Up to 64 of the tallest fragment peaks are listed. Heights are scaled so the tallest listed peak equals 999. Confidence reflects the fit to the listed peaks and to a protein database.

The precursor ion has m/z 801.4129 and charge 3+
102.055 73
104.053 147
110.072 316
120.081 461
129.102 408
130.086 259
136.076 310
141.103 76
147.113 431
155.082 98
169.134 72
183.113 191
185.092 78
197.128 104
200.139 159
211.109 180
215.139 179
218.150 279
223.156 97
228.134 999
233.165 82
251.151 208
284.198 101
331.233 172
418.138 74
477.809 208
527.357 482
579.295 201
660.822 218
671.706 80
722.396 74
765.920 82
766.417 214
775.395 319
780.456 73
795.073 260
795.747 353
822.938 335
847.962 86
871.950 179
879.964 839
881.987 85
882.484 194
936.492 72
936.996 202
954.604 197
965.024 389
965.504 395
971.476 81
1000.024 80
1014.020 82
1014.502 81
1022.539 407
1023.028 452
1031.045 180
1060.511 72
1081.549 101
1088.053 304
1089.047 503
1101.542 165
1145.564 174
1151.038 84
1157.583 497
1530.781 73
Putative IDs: {"INMN[Deamidated]GINNSSGMVDARSIPVLAK": 0.90, "INMNGIN[Deamidated]NSSGMVDARSIPVLAK": 0.05}
The fragments leave the site open.
Formula: C100H172N30O34S2 | Calculated mass: 2401.2094 Da | Matched intensity: 50% | Cleavages seen: 13 of 22 | From protein: Ubiquitin-conjugating enzyme E2 variant 2 (UBE2V2, Q15819) | Residues: 86-108 | Organism: Homo sapiens | Residues whose order the peaks leave open: I1-N2, S10-D14, A15-I18, P19-V20
Annotation, assuming the first:
M immonium 104.05
y1-H2O 129.10
y1-NH3 130.09
y1 147.11
internal PV-CO 169.13
internal PV 197.13
a2 200.14
b2-NH3 211.11
y2 218.15
b2 228.13
internal VLA 284.20
y3 331.23
internal NMN[Deamidated]G 418.14
y9²⁺ 477.81
y5 527.36
y14²⁺ 722.40
y15²⁺ 765.92
precursor-NH3³⁺ 795.75
y16²⁺ 822.94
y17²⁺ 879.96
y18²⁺ 936.49
y9 954.60
y19²⁺ 965.02
y20-NH3²⁺ 1014.02
y20²⁺ 1022.54
y21²⁺ 1088.05

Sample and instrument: The material is from Homo sapiens. Protease used: trypsin. Fragmentation | HCD.